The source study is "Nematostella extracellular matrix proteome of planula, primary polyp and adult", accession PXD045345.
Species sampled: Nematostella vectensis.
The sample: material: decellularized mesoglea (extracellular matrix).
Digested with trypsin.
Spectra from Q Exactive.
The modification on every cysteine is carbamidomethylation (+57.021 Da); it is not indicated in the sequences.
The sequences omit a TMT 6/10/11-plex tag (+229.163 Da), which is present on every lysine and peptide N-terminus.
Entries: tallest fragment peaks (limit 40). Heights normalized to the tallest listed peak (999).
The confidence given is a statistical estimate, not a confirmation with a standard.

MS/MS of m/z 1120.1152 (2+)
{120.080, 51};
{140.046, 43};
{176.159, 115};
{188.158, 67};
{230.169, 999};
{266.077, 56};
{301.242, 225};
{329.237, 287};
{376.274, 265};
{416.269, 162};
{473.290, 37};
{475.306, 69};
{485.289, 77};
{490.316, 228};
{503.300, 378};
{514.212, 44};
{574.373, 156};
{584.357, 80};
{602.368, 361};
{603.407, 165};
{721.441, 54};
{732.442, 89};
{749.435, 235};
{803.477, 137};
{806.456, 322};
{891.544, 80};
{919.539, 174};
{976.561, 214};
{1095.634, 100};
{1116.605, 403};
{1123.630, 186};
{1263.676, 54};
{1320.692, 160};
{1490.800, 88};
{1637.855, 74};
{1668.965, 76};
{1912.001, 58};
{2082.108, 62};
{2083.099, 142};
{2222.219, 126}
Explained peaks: tag ion = 230.169, y_8 = 1116.605, b_3 = 503.300, b_4 = 602.368, b_6 = 806.456, b_1 = 329.237, y_1 = 376.274, b_5 = 749.435, y_2 = 490.316, a_1 = 301.242, b_8 = 976.561, b_9 = 1123.630, b_7 = 919.539, b_2 = 416.269, y_10 = 1320.692, a_4 = 574.373, y_5 = 803.477, a_9 = 1095.634, y_4 = 732.442, y_12 = 1490.800, a_7 = 891.544, b_4-H2O = 584.357, b_3-H2O = 485.289, y_13 = 1637.855, a_3 = 475.306, y_9 = 1263.676, a_5 = 721.441, Imm-F = 120.080, internal-PSEAE = 514.212, y_2-NH3 = 473.290
Best hit: VSSVFGLGFPSEAELNK
Est. probability: 0.99
Chemical formula: C97[13C]8H165N21[15N]2O30 | Calculated monoisotopic mass: 2238.2302 Da | Precursor mass error: -6.4 ppm | Matched intensity: 86% | Protein's organism: Nematostella vectensis | Measured neutral mass: 2238.216 Da